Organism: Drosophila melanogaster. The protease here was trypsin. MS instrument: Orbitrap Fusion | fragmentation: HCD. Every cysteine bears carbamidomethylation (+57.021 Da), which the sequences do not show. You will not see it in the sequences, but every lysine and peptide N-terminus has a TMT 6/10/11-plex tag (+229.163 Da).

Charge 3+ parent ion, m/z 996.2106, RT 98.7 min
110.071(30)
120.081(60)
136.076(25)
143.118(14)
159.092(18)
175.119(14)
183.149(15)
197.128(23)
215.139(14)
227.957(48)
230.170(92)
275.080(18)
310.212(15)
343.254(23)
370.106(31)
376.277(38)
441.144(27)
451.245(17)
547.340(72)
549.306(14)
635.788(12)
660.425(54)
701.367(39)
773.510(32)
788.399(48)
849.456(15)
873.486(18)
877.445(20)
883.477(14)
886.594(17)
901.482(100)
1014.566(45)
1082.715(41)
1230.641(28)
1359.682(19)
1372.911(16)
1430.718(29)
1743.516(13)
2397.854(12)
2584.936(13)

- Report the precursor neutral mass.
  Multiplying (m/z − 1.00728) by 3 gives a neutral mass of 2985.610 Da.

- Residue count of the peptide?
  The peptide is 23 residues long.

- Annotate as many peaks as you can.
  376.277 -> y1 | 547.340 -> y3 | 660.425 -> y4 | 773.510 -> y5 | 886.594 -> y6 | 1082.715 -> y8 | 701.367 -> b4 | 788.399 -> b5 | 901.482 -> b6 | 1014.566 -> b7 | 1230.641 -> b9 | 1359.682 -> b10 | 1430.718 -> b11 | 883.477 -> b6-H2O | 873.486 -> a6 | 197.128 -> internal PV | 215.139 -> internal LT | 275.080 -> internal NC | 310.212 -> internal PVL | 230.170 -> cleaved tag

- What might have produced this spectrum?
  NELDSLLTDEALSNCPVLILGNK [99%]

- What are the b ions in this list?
  b4, b5, b6, b7, b9, b10 and b11.